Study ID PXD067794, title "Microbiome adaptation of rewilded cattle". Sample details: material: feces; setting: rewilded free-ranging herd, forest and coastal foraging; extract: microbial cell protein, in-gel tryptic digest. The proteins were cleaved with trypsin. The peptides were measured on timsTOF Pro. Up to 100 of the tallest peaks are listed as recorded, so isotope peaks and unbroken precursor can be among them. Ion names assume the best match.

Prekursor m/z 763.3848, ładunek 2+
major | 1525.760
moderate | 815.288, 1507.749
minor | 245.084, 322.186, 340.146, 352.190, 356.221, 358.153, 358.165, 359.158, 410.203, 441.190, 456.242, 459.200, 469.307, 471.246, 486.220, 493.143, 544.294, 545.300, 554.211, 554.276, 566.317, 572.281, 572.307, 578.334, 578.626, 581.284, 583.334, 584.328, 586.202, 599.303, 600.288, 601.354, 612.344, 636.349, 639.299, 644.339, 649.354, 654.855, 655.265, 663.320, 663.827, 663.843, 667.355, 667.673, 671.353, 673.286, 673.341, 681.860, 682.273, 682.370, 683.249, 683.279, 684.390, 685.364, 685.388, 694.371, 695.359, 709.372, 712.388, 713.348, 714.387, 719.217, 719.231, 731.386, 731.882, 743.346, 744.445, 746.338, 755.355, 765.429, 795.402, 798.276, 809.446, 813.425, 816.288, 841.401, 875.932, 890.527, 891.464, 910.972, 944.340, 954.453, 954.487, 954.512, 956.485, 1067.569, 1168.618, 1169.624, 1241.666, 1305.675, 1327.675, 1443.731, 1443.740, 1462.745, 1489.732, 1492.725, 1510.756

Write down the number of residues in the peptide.
It contains 12 residues.

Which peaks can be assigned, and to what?
322.186 = y2+; 713.348 = y5+; 841.401 = y6+; 954.487 = y7+; 1067.569 = y8+; 1168.618 = y9+; 1305.675 = y10+; 358.153 = b3+; 459.200 = b4+; 572.281 = b5+; 685.364 = b6+; 813.425 = b7+; 644.339 = y10-H2O++; 673.341 = y11-NH3++; 441.190 = b4-H2O+; 554.276 = b5-H2O+; 667.355 = b6-H2O+; 731.386 = prec-CH4SO++; 1525.760 = prec+; 731.882 = prec-CH4SO++ M+1; 1169.624 = y9+ M+1

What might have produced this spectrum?
#1 YGHTLIQPFM[Oxidation]FR: secure, 99%